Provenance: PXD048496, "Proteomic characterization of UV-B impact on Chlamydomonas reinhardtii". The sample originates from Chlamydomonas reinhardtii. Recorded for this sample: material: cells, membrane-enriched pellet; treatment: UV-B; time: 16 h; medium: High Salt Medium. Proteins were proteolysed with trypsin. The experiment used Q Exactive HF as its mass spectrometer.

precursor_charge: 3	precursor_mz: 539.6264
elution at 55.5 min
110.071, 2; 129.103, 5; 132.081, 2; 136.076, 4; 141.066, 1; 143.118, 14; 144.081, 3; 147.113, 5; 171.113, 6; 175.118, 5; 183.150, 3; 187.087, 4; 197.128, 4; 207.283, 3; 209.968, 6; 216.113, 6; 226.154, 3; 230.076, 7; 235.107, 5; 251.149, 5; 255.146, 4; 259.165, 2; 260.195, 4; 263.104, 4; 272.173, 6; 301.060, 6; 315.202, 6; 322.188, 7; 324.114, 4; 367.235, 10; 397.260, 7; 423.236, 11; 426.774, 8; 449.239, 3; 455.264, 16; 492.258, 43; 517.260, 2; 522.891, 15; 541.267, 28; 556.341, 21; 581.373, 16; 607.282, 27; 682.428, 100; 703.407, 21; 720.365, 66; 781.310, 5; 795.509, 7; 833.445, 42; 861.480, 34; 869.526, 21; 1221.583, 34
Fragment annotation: 129.103 -> y1-H2O | 143.118 -> a2 | 147.113 -> y1 | 171.113 -> b2 | 226.154 -> y2-H2O | 315.202 -> y3 | 556.341 -> y5 | 703.407 -> y6 | 861.480 -> y8
ID: GLLGGDAATGTFQLAPK
P(correct): 90%
Alternative assignments: none
Modifications: none
Elemental formula: C72H117N19O23
Theoretical neutral mass: 1615.8570 Da
Mass error: +0.2 ppm
Cleavages seen: 6 of 16
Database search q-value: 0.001
Protein: Uncharacterized protein (CHLRE_01g013700v5, A8HPF4)
Residues: 16-32
Organism: Chlamydomonas reinhardtii
Neutral mass: 1615.857 Da
Residues the ladder does not order: G1-L2, L3-T9, G10-T11, Q13-L14, A15-P16
Likely interfering peptide: GWLLDGYPR, charge 2, m/z 538.78; its peaks: 175.118 -> y1 | 272.173 -> y2 | 492.258 -> y4 | 607.282 -> y5 | 720.365 -> y6 | 833.445 -> y7